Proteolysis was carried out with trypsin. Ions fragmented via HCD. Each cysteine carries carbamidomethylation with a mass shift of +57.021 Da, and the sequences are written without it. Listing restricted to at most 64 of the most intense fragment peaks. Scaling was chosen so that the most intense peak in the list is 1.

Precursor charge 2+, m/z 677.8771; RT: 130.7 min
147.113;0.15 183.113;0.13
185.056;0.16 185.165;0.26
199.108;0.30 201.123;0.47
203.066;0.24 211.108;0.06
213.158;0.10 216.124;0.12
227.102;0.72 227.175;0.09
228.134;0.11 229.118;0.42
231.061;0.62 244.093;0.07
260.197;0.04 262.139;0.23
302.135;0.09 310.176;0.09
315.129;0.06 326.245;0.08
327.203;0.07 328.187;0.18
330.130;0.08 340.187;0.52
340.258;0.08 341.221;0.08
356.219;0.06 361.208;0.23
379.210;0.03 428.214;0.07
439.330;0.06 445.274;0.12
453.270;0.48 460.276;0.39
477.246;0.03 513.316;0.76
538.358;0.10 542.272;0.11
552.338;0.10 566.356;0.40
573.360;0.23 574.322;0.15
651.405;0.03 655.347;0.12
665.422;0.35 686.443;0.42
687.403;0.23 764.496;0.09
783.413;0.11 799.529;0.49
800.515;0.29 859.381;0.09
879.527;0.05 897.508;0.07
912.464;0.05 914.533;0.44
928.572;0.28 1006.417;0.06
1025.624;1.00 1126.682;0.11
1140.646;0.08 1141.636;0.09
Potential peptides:
1) DDVPEILIVVDK (high, 99%)
Formula: C61H103N13O21
Precursor error: +0.4 ppm
Backbone bonds with an ion: 10 of 11
Protein's organism: Bdellovibrio bacteriovorus
Observed mass: 1353.740 Da
Residues whose order the peaks leave open: none
Assignments:
147.113;0.15(y1) 183.113;0.13(unknown)
185.056;0.16(unknown) 185.165;0.26(unknown)
199.108;0.30(unknown) 201.123;0.47(unknown)
203.066;0.24(a2) 211.108;0.06(unknown)
213.158;0.10(unknown) 216.124;0.12(unknown)
227.102;0.72(unknown) 227.175;0.09(unknown)
228.134;0.11(unknown) 229.118;0.42(unknown)
231.061;0.62(b2) 244.093;0.07(unknown)
260.197;0.04(unknown) 262.139;0.23(y2)
302.135;0.09(a3) 310.176;0.09(unknown)
315.129;0.06(unknown) 326.245;0.08(int LIV)
327.203;0.07(unknown) 328.187;0.18(unknown)
330.130;0.08(b3) 340.187;0.52(int PEI)
340.258;0.08(int ILI) 341.221;0.08(unknown)
356.219;0.06(int EIL) 361.208;0.23(y3)
379.210;0.03(unknown) 428.214;0.07(unknown)
439.330;0.06(int ILIV) 445.274;0.12(unknown)
453.270;0.48(int PEIL) 460.276;0.39(y4)
477.246;0.03(unknown) 513.316;0.76(y9++)
538.358;0.10(unknown) 542.272;0.11(unknown)
552.338;0.10(unknown) 566.356;0.40(int PEILI)
573.360;0.23(y5) 574.322;0.15(unknown)
651.405;0.03(unknown) 655.347;0.12(unknown)
665.422;0.35(int PEILIV) 686.443;0.42(y6)
687.403;0.23(unknown) 764.496;0.09(unknown)
783.413;0.11(unknown) 799.529;0.49(y7)
800.515;0.29(unknown) 859.381;0.09(unknown)
879.527;0.05(unknown) 897.508;0.07(unknown)
912.464;0.05(unknown) 914.533;0.44(unknown)
928.572;0.28(y8) 1006.417;0.06(unknown)
1025.624;1.00(y9) 1126.682;0.11(unknown)
1140.646;0.08(unknown) 1141.636;0.09(unknown)